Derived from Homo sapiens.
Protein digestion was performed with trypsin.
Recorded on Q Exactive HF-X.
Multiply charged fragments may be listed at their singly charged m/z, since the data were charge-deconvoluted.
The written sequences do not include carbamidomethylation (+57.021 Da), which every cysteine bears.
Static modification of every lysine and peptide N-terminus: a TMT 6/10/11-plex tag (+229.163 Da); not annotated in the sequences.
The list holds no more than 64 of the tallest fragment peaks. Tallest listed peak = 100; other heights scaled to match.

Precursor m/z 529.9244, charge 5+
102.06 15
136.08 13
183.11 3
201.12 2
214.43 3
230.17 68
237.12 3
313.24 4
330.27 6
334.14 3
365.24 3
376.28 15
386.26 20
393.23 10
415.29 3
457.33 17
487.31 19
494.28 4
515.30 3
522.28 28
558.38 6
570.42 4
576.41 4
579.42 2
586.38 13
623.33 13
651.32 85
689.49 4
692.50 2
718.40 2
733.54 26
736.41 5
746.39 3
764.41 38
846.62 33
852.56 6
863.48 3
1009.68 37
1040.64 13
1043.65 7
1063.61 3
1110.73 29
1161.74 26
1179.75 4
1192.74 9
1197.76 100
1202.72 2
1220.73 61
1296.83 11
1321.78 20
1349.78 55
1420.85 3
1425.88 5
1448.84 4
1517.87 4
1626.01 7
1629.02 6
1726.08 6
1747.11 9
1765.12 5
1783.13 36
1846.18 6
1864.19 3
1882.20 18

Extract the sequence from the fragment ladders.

The neutral mass of the precursor (m/z 529.9244, 5+) is 2644.586 Da.

The y ions, taken from the C-terminus, build up from water plus a proton (19.018):
y1 376.28: +357.26 = K(+229.16)
y2 733.54: +357.26 = K(+229.16)
y3 846.62: +113.08 = L/I
y4 1009.68: +163.06 = Y
y5 1110.73: +101.05 = T
y6 1197.76: +87.03 = S
y7 1296.83: +99.07 = V
y8 1425.88: +129.05 = E
y9 1783.13: +357.25 = K(+229.16)
y10 1882.20: +99.07 = V
Gap between the last y ion and the whole peptide (MH+): 763.39 = a gap (residues unknown)

In the b series, reading runs from the N-terminus and begins at a proton (1.007):
b1 393.23: +392.22 = Y with the terminal +229.16
b2 522.28: +129.05 = E
b3 651.32: +129.04 = E
b4 764.41: +113.09 = L/I
b5 863.48: +99.07 = V
b6 1220.73: +357.25 = K(+229.16)
b7 1349.78: +129.05 = E
b8 1448.84: +99.06 = V

Result: YEEIVKEVSTYIKK, 2644.586 Da (calculated). The steps do not tell L from I, so the letters chosen there are not shown by the ladders.

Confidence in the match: firm
Peak labels: 102.06 = imm(E) | 136.08 = imm(Y) | 230.17 = intact tag | 365.24 = a1 | 376.28 = y1 | 393.23 = b1 | 457.33 = int. VK | 487.31 = int. KE | 494.28 = a2 | 522.28 = b2 | 570.42 = int. IVK | 586.38 = int. VKE | 623.33 = a3 | 651.32 = b3 | 733.54 = y2 | 736.41 = a4 | 746.39 = b4-H2O | 764.41 = b4 | 846.62 = y3 | 863.48 = b5 | 1009.68 = y4 | 1110.73 = y5 | 1179.75 = y6-H2O | 1192.74 = a6 | 1197.76 = y6 | 1202.72 = b6-H2O | 1220.73 = b6 | 1296.83 = y7 | 1321.78 = a7 | 1349.78 = b7 | 1420.85 = a8 | 1425.88 = y8 | 1448.84 = b8 | 1517.87 = b9-H2O | 1765.12 = y9-H2O | 1783.13 = y9 | 1864.19 = y10-H2O | 1882.20 = y10